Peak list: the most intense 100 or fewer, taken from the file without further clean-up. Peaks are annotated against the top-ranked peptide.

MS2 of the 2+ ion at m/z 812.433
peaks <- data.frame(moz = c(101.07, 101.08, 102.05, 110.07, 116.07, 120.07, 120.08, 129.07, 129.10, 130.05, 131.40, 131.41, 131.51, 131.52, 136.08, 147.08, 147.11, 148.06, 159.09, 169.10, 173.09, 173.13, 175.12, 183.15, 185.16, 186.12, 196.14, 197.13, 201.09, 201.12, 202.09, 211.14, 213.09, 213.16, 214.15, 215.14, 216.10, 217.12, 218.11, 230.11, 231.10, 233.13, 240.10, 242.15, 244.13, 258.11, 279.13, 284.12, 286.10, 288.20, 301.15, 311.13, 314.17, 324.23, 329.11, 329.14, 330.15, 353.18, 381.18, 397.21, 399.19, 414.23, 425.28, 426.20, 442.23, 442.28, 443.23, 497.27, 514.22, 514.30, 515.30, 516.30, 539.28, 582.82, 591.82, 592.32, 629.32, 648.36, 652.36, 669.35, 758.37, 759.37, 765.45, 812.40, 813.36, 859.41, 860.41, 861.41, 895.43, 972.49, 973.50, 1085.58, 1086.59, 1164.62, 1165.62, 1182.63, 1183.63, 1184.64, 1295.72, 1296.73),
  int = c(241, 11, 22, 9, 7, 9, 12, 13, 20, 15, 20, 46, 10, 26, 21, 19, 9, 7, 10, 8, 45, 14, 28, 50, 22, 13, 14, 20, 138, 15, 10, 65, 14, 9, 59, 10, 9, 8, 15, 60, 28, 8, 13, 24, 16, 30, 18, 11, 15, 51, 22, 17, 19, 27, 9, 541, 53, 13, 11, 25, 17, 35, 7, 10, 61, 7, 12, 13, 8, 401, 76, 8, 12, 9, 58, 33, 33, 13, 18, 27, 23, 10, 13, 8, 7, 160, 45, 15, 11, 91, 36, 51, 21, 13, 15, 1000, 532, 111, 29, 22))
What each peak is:
- 175.12: y1
- 288.20: y2
- 514.30: y4
- 629.32: y5
- 758.37: y6
- 859.41: y7
- 972.49: y8
- 1085.58: y9
- 1182.63: y10
- 591.82: y10++
- 1295.72: y11
- 648.36: y11++
- 201.09: b2
- 329.14: b3
- 442.23: b4
- 539.28: b5
- 652.36: b6
- 765.45: b7
- 497.27: y4-NH3
- 1164.62: y10-H2O
- 311.13: b3-H2O
- 173.09: a2
- 301.15: a3
- 414.23: a4
- 183.15: internal IP-CO
- 197.13: internal IT-H2O
- 211.14: internal IP
- 213.09: internal DP
- 214.15: internal QI-CO
- 215.14: internal IT
- 230.11: internal EQ-CO
- 231.10: internal TE
- 240.10: internal EQ-H2O
- 242.15: internal QI
- 258.11: internal EQ
- 324.23: internal IPL
- 425.28: internal PLIT
- 101.07: Imm-Q
- 102.05: Imm-E
- 202.09: b2 iso1
- 330.15: b3 iso1
- 443.23: b4 iso1
- 515.30: y4 iso1
- 516.30: y4 iso2
- 592.32: y10++ iso1
- 759.37: y6 iso1
- 860.41: y7 iso1
- 861.41: y7 iso2
- 973.50: y8 iso1
- 1086.59: y9 iso1
- 1165.62: y10-H2O iso1
- 1183.63: y10 iso1
- 1184.64: y10 iso2
- 1296.73: y11 iso1
Likeliest peptide: AEQIPLITEDPELR
Confidence: 99%
Mods: none
Calculated mass: 1622.8516 Da
Matched intensity: 88%
Bonds covered: 11 of 13
Neutral mass: 1622.851 Da

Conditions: Origin (species): Blautia producta ATCC 27340 = DSM 2950. These conditions combined YCFA or BHI medium, different pH values and supplements (yeast extract, short-chain fatty acids or LPS). Full proteomes and low-molecular-weight fractions (after acidic or basic depletion of large proteins) were analysed by bottom-up proteomics, and two conditions were also analysed by top-down proteomics. Sample conditions: strain: DSM 2950; genome: CP039126; material: cells; time: exponential phase; medium: YCFA; extract: low-molecular-weight fraction, basic depletion (ACN/TEAB). The sample was digested using trypsin. Which fragmentation method? HCD.